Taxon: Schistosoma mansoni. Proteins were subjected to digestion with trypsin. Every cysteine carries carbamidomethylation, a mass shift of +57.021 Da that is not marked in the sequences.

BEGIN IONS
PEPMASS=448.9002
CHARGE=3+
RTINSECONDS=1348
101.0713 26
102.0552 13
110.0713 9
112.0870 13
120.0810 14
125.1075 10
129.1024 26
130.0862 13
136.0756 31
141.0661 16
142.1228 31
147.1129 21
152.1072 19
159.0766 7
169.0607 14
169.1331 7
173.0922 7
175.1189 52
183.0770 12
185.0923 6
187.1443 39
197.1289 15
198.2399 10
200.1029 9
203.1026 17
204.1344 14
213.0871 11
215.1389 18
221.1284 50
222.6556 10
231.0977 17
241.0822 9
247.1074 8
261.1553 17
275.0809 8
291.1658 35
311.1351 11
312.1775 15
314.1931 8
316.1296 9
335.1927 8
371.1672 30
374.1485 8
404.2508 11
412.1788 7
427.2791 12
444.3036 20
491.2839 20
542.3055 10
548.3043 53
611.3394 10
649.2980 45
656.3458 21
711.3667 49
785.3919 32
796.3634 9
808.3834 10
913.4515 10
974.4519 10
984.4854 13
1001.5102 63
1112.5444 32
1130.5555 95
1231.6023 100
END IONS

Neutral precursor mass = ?
1343.679 Da, i.e. (m/z − 1.00728) × 3.

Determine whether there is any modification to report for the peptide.
No, nothing to report.

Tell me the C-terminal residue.
Arginine, i.e. R.

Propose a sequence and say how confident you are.
LTEAQENDLRR
How sure: secure, 99%

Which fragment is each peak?
m/z 175.1189: y1
m/z 444.3036: y3
m/z 222.6556: y3++
m/z 1001.5102: y8
m/z 1130.5555: y9
m/z 1231.6023: y10
m/z 215.1389: b2
m/z 314.1931: y2-NH3
m/z 427.2791: y3-NH3
m/z 542.3055: y4-NH3
m/z 656.3458: y5-NH3
m/z 785.3919: y6-NH3
m/z 913.4515: y7-NH3
m/z 984.4854: y8-NH3
m/z 1112.5444: y9-H2O
m/z 197.1289: b2-H2O
m/z 187.1443: a2
m/z 200.1029: internal-AQ
m/z 203.1026: internal-TE-CO
m/z 213.0871: internal-TE-H2O
m/z 231.0977: internal-TE
m/z 101.0713: immonium Q
m/z 102.0552: immonium E
m/z 112.0870: immonium R-NH3

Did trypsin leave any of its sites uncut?
Yes, 1: after R10.

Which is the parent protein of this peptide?
Fructose-bisphosphate aldolase (P53442), residues 8 to 18.